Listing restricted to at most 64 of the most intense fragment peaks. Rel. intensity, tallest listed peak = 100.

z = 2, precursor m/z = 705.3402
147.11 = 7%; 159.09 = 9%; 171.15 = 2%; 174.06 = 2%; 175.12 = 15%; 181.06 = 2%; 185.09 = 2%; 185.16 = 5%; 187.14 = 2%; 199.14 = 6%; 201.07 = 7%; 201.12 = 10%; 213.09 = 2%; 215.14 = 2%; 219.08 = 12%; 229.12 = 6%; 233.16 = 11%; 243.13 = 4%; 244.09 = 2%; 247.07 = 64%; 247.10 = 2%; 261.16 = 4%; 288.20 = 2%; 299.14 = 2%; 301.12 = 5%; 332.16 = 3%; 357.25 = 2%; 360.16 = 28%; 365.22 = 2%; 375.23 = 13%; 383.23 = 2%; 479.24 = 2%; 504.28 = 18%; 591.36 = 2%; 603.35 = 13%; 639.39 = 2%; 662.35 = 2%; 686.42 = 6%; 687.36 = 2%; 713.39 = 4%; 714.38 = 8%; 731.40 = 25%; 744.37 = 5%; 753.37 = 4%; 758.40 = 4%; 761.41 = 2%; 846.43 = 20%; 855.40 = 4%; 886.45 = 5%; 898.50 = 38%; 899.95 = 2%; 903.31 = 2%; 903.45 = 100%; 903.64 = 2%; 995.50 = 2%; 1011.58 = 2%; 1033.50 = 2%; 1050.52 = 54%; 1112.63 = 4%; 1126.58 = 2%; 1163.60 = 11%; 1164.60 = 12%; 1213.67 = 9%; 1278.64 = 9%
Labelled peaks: 903.45 y8+ | 247.07 b2+ | 1050.52 y9+ | 360.16 b3+ | 731.40 y6+ | 846.43 y7+ | 504.28 y4+ | 175.12 y1+ | 603.35 y5+ | 375.23 y3+ | 219.08 a2+ | 1164.60 y10+ isotope | 1163.60 y10+ | 233.16 LF-CO internal | 201.12 SL internal | 1278.64 y11+ | 714.38 y6-NH3+ | 229.12 DL internal | 301.12 GDQ internal | 713.39 y6-H2O+ | 261.16 LF internal | 332.16 a3+ | 288.20 y2+ | 1033.50 y9-NH3+ | 244.09 DQ internal
Hits:
1. MDLFGDQVESLR (99%)
Modifications: none
Elemental formula: C60H96N16O21S
Precursor error: +0.1 ppm
Matched intensity: 73%
Cleavages seen: 11 of 11
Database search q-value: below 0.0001
Protein match: Transcription-repair-coupling factor (mfd, Q6MGN1)
Protein's organism: Bdellovibrio bacteriovorus
Observed mass: 1408.666 Da

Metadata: Proteins were subjected to digestion with trypsin. Tandem mass spectra were obtained by HCD.